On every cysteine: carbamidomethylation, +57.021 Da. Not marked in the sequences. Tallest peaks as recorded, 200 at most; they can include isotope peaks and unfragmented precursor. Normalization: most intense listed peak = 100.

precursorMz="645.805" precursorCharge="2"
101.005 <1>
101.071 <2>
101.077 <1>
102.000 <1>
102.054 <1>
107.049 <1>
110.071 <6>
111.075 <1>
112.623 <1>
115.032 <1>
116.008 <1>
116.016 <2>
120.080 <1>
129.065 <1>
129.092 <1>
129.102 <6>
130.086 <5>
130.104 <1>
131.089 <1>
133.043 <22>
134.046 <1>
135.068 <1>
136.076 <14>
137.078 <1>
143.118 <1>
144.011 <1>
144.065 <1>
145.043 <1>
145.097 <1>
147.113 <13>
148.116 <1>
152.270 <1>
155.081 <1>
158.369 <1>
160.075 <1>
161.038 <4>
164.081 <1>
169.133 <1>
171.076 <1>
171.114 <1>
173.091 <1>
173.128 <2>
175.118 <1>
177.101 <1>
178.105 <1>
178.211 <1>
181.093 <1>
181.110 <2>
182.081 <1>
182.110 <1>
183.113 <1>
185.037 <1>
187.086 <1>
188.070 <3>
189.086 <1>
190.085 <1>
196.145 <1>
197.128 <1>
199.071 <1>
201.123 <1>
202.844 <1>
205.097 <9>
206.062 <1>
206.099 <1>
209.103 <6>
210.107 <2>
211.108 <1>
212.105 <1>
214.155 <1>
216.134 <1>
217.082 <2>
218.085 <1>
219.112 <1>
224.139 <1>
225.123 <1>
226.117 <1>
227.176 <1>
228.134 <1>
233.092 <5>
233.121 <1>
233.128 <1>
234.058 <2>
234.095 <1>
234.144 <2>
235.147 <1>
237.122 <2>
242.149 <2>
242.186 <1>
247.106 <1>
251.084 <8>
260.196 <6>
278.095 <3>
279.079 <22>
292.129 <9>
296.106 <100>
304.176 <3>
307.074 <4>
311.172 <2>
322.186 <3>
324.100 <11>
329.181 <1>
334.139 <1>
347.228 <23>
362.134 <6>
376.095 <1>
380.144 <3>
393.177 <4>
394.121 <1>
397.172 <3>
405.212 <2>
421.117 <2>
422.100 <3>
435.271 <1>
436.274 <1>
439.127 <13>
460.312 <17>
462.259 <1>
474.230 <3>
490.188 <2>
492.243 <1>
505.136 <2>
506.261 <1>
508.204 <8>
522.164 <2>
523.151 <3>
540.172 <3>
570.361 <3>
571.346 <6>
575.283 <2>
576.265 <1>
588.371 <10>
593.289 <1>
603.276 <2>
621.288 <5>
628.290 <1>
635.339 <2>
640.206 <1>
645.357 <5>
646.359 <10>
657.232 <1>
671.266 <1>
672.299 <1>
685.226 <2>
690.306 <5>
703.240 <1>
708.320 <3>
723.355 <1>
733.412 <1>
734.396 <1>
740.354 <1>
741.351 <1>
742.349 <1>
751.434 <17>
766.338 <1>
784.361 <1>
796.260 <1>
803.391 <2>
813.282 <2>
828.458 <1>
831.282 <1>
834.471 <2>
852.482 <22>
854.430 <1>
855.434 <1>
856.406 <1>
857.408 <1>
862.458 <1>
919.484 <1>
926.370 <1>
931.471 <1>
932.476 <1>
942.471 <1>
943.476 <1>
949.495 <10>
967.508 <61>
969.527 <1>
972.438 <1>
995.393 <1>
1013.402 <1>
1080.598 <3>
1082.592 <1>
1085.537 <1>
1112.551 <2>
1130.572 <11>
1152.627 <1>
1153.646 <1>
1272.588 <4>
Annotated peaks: 147.11 [y1]; 260.20 [y2]; 347.23 [y3]; 460.31 [y4]; 588.37 [y5]; 751.43 [y6]; 852.48 [y7]; 967.51 [y8]; 1130.57 [y9]; 324.10 [b2]; 439.13 [b3]; 540.17 [b4]; 703.24 [b5]; 129.10 [y1-H2O]; 130.09 [y1-NH3]; 242.19 [y2-H2O]; 570.36 [y5-H2O]; 571.35 [y5-NH3]; 834.47 [y7-H2O]; 949.50 [y8-H2O]; 1112.55 [y9-H2O]; 421.12 [b3-H2O]; 522.16 [b4-H2O]; 685.23 [b5-H2O]; 813.28 [b6-H2O]; 926.37 [b7-H2O]; 1013.40 [b8-H2O]; 133.04 [a1]; 296.11 [a2]; 173.13 [internal-LS-CO]; 183.11 [internal-LS-H2O]; 189.09 [internal-DT-CO]; 199.07 [internal-DT-H2O]; 201.12 [internal-LS]; 214.16 [internal-QL-CO]; 217.08 [internal-DT]; 242.15 [internal-QL]; 292.13 [internal-YQ]; 311.17 [internal-QLS-H2O]; 329.18 [internal-QLS]; 362.13 [internal-YDT-H2O]; 380.14 [internal-YDT]; 393.18 [internal-TYQ]; 405.21 [internal-YQL]; 492.24 [internal-YQLS]; 506.26 [internal-TYQL]; 508.20 [internal-DTYQ]; 101.07 [imm. Q]; 136.08 [imm. Y]; 130.10 [y1-H2O M+1]; 131.09 [y1-NH3 M+1]; 134.05 [a1 M+1]; 137.08 [imm. Y M+1]; 148.12 [y1 M+1]; 218.09 [internal-DT M+1]
Proposed sequence: CYDTYQLSLK [almost certain]
Modifications: only the fixed ones; Molecular formula: C57H87N13O19S; Bonds covered: 9 of 9; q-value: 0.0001; Precursor neutral mass: 1289.595 Da; Order not shown by the fragments: none

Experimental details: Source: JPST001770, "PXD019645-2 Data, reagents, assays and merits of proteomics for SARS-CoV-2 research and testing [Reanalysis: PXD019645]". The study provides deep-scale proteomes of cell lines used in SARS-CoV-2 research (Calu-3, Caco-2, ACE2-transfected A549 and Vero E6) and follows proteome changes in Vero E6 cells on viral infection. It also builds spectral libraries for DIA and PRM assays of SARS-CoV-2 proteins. The digestion used trypsin. Recorded on Orbitrap Fusion Lumos.